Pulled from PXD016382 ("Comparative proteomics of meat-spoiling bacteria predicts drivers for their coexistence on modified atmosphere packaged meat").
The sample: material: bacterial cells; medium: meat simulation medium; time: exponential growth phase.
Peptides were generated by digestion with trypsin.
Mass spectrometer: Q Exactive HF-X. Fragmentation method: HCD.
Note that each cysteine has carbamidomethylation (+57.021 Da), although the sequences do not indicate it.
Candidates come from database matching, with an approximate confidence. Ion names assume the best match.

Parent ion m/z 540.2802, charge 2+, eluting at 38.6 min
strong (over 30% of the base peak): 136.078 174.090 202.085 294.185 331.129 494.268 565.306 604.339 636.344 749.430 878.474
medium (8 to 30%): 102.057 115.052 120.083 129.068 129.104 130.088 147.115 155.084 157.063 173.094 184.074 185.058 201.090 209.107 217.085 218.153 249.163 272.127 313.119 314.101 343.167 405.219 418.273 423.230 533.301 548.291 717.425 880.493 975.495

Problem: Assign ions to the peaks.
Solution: 147.12 is y1 +K, 294.19 is y2 +F, 423.23 is y3 +E, 494.27 is y4 +A, 565.31 is y5 +A, 636.34 is y6 +A, 749.43 is y7 +L, 878.47 is y8 +E, 202.09 is b2 +NS, 331.13 is b3 +E, 129.10 is y1-H2O, 130.09 is y1-NH3, 405.22 is y3-H2O, 184.07 is b2-H2O, 185.06 is b2-NH3, 313.12 is b3-H2O, 314.10 is b3-NH3, 174.09 is a2, 217.09 is int. SE, 272.13 is int. AAE, 343.17 is int. AAAE, 102.06 is immonium E, 120.08 is immonium F

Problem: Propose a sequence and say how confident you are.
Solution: NSELAAAEFK (0.99)
Probably co-isolated: EAYIADSIAK, 2+, precursor 540.79. Ions: 201.09 is b2, 218.15 is y2, 418.27 is y4, 533.30 is y5, 604.34 is y6, 717.43 is y7, 880.49 is y8